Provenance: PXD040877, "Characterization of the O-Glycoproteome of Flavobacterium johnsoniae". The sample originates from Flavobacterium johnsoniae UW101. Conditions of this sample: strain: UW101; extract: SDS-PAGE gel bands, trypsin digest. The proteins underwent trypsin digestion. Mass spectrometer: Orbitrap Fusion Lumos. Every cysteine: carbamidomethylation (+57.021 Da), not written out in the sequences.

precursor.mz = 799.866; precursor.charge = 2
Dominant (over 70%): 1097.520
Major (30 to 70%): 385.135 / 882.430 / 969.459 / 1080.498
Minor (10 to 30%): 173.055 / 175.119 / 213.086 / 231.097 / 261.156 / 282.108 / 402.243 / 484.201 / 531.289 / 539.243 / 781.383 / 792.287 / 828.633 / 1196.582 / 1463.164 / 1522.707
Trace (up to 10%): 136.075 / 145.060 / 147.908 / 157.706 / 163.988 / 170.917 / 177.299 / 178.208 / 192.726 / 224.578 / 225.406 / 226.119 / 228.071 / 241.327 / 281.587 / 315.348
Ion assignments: y1 = 175.119; y3 = 402.243; y4 = 531.289; y6 = 781.383; y7 = 882.430; y8 = 969.459; y9 = 1097.520; y10 = 1196.582; b2 = 173.055; y9-NH3 = 1080.498; b4-H2O = 385.135; b5-H2O = 484.201; a2 = 145.060; int. ET-H2O = 213.086; int. ET = 231.097; Y immonium = 136.075
Match: GDETVQSTSYEINR
Assignment confidence: 0.99
Modified residues: none; Elemental formula: C65H103N19O28; Calculated mass: 1597.7220 Da; From protein: SusC-like TonB-dependent receptor (Fjoh_1560, A5FJN2); Protein's organism: Flavobacterium johnsoniae; Neutral mass: 1597.717 Da